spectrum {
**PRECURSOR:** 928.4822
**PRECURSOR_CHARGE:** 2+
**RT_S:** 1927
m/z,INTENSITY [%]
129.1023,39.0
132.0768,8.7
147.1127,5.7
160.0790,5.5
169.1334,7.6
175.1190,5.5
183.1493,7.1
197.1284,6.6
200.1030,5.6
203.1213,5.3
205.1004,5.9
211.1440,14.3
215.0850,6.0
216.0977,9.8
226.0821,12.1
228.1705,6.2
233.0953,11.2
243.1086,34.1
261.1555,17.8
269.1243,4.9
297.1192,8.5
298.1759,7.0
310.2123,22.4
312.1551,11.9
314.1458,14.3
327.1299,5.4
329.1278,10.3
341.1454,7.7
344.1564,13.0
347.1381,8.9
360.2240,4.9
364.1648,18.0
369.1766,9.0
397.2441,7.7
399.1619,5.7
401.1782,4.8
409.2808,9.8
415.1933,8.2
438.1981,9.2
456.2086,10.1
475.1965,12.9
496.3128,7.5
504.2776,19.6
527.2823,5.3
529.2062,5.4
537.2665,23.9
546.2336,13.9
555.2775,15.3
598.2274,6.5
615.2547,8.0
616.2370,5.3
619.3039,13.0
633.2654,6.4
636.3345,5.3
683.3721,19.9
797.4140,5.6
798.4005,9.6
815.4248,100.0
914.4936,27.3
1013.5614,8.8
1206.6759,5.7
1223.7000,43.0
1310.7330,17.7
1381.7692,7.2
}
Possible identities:
- MTNQASPLVVPVDGSVKN: 99%
Mods: none
Chemical formula: C79H134N22O27S
Monoisotopic mass: 1854.9509 Da
Bonds covered: 12 of 17
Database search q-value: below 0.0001
Organism: Aliivibrio salmonicida
Neutral mass: 1854.950 Da
Fragment ions: 815.4248 = y8 | 1223.7000 = y12 | 243.1086 = int. NQ | 914.4936 = y9 | 310.2123 = int. PLV | 504.2776 = y5 | 261.1555 = y2 | 1310.7330 = y13 | 555.2775 = int. PVDGSV | 211.1440 = int. PL | 314.1458 = int. NQA | 546.2336 = b5 | 619.3039 = y6 | 344.1564 = int. TNQ | 475.1965 = b4 | 312.1551 = int. PVD | 233.0953 = b2 | 329.1278 = b3-H2O | 456.2086 = int. PVDGS | 409.2808 = int. PLVV | 216.0977 = int. TN | 798.4005 = y8-NH3 | 369.1766 = int. PVDG | 347.1381 = b3 | 1013.5614 = y10 | 415.1933 = int. TNQA | 615.2547 = b6-H2O | 397.2441 = int. SPLV | 169.1334 = int. VP-CO | 1381.7692 = y14 | 183.1493 = int. PL-CO | 298.1759 = int. SPL | 197.1284 = int. VP | 633.2654 = b6 | 228.1705 = int. VK | 215.0850 = b2-H2O | 205.1004 = a2 | 1206.6759 = y12-NH3 | 200.1030 = int. QA | 797.4140 = y8-H2O | 529.2062 = b5-NH3 | 616.2370 = b6-NH3 | 360.2240 = y3 | 401.1782 = int. NQAS

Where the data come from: Species of origin: Aliivibrio salmonicida LFI1238. Sample details: strain: LFI1238; medium: minimal medium with 1% beta-chitin as sole carbon source; time: mid-exponential phase. Proteins were proteolysed with trypsin. Peptides were fragmented with HCD and the spectra were recorded on Q Exactive.